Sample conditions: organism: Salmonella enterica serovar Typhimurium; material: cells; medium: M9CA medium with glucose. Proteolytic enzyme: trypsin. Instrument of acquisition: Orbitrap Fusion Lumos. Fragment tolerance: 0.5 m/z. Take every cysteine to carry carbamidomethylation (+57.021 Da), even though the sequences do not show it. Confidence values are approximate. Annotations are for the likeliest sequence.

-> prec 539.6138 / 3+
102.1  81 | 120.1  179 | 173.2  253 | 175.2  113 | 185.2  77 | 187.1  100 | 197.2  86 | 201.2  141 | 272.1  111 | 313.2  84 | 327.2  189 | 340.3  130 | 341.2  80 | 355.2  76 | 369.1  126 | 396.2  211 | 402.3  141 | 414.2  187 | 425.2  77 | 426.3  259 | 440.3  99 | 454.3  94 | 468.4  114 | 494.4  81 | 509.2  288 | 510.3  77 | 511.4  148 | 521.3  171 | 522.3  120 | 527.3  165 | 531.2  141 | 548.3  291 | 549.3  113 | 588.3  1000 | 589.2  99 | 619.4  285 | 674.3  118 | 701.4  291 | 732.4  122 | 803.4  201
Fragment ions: 175.2 = y1 +R, 402.3 = y3 +LN, 531.2 = y4 +E, 588.3 = y5 +G, 701.4 = y6 +L, 327.2 = b3 +(+26)-NAD, 414.2 = b4 +S, 527.3 = b5 +I, 674.3 = b6 +F, 803.4 = b7 +E, 272.1 = y2-NH3, 509.2 = b5-H2O, 120.1 = imm. F, 589.2 = y5 13C
Leading candidate: (+26)-NADSIFELLGELNR
Confidence: 90%
Calculated mass: 1615.8206 Da | Matched intensity: 48% | Bond coverage: 10 of 13 | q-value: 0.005 | Residues the ladder does not order: N1-D3, L12-N13